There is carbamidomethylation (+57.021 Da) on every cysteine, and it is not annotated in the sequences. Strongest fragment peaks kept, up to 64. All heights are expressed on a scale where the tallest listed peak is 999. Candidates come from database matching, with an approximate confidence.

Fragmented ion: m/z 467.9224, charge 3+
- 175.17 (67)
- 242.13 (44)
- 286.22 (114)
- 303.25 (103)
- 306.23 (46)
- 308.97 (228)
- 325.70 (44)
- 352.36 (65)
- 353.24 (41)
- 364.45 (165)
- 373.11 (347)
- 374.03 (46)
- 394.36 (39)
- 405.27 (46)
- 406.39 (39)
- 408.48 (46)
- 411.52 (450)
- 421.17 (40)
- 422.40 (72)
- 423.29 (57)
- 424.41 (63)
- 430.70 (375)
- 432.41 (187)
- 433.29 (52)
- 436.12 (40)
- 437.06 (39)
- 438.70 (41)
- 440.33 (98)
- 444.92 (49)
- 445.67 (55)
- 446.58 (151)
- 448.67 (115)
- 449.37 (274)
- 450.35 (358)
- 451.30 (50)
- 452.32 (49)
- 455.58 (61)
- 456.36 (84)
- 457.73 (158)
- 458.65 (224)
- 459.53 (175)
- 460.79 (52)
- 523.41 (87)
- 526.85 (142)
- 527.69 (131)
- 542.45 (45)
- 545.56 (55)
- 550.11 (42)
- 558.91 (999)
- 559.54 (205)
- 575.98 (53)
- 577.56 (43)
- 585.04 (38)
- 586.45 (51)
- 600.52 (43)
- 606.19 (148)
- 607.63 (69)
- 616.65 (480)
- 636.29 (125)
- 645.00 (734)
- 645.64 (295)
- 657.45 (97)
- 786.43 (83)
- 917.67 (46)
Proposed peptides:
- IGN(deam)AKGDEALEKR (prob. 98%)
Mods: deamidation on N3 | Molecular formula: C58H100N18O22 | Calculated mass: 1400.7260 Da | Precursor error: +13.8 ppm | Explained intensity: 57% | Bond coverage: 12 of 12 | Order not fixed by the main ion series: none
Matched peaks: y1 175.17, y2 303.25, y3 432.41, y4 545.56, y5++ 308.97, y8 917.67, y9++ 523.41, y10++ 558.91, y11+++ 411.52, y12++ 645.00, b3 286.22, b6 542.45, b7 657.45, b8 786.43, y6-H2O++ 364.45, y8-H2O++ 450.35, y6++ or y10+++ 373.11, y7++ or y12+++ 430.70, y11++ or y5 616.65, y3 isotope 433.29

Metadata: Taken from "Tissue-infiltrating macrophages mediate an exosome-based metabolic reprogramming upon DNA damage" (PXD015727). Sample species: Mus musculus. Serum-free BMDM media (24 h) concentrated with Amicon filters, 10% SDS-PAGE, lane cut into 16 slices, in-gel trypsin digestion; nLC-ESI-MS/MS on LTQ-Orbitrap XL with Easy nLC, C18 Reprosil column, water-acetonitrile gradient. Experimental condition: run type: fraction series; material: bone marrow-derived macrophage conditioned medium; medium: serum-free medium; time: 24 hours culture; extract: SDS-PAGE gel slices, in-gel trypsin digest. Protease: trypsin. Fragments were measured at unit resolution, so match them within 0.5 m/z.